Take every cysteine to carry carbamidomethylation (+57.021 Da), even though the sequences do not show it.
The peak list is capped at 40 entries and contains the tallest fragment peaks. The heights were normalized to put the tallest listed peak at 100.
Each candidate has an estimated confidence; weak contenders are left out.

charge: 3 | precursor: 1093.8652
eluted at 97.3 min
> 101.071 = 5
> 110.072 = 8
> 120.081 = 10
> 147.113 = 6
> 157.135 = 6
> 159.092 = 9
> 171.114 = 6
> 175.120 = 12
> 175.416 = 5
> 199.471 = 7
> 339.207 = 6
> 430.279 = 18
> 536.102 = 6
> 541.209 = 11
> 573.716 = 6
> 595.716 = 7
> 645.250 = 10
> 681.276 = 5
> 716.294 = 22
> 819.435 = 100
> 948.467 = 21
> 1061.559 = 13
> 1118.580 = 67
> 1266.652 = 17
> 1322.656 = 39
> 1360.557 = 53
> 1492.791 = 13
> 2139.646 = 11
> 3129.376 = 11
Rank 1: TEWTHGCGCTVAAAITAGLGFGLEPYEAALR
Assignment confidence: fairly confident, 90%
Calculated monoisotopic mass: 3278.5489 Da | Mass error: +7.6 ppm | Bond coverage: 12 of 30 | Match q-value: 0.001 | Protein match: pyridoxal kinase (HMPREF9195_00543, A0AA87THB8) | Location: 207-237
Assignments: 110.072 = imm(H); 120.081 = imm(F); 159.092 = imm(W); 171.114 = internal-VA; 175.120 = y1+; 430.279 = y4+; 595.716 = b10++; 645.250 = b11++; 716.294 = b13++; 819.435 = y7+; 948.467 = y8+; 1061.559 = y9+; 1118.580 = y10+; 1322.656 = y12+; 1360.557 = b12+; 1492.791 = y14+

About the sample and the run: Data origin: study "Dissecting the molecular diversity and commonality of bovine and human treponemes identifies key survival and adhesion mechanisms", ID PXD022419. Digestion of the proteins employed trypsin. The experiment used Q Exactive as its mass spectrometer.